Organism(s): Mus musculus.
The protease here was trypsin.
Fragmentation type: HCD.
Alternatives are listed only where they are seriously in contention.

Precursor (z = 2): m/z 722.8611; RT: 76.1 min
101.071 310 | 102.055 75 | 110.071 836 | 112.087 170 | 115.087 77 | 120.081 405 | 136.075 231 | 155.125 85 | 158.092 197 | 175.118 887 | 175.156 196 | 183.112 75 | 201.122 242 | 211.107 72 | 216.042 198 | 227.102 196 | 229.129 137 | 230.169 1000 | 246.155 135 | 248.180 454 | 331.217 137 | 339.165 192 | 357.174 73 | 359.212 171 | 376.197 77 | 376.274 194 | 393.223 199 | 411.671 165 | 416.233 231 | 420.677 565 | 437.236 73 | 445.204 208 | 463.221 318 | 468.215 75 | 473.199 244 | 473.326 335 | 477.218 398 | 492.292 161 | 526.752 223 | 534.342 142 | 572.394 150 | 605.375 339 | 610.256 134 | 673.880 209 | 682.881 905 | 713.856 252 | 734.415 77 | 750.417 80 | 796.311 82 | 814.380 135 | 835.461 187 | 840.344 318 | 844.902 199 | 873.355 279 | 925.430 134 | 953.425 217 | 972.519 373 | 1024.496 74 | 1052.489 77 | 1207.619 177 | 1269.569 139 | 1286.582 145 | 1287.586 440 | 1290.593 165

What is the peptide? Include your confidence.
* (+229.16)-Y(+79.97)HTEIVFAR - 0.99

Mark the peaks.
tag ion	230.169
y1+	175.118
imm. H	110.071
b4++	420.677
imm. F	120.081
b5++	477.218
y8+	972.519
y5+	605.375
b4+	840.344
precursor-H2O++	713.856
b1+	473.199
imm. Y	136.075
b6++	526.752
b5+	953.425
a1+	445.204
y3+	393.223
imm. Y(ph)	216.042
y1-NH3+	158.092
y7+	835.461
imm. R-NH3	112.087
b4-H2O++	411.671
y4+	492.292
y2-NH3+	229.129
y2+	246.155
a5+	925.430
b2+	610.256
y6+	734.415
y3-NH3+	376.197
b6+	1052.489
imm. E	102.055
b5-H2O++	468.215
a6+	1024.496

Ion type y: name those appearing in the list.
y1, y2, y3, y4, y5, y6, y7 and y8.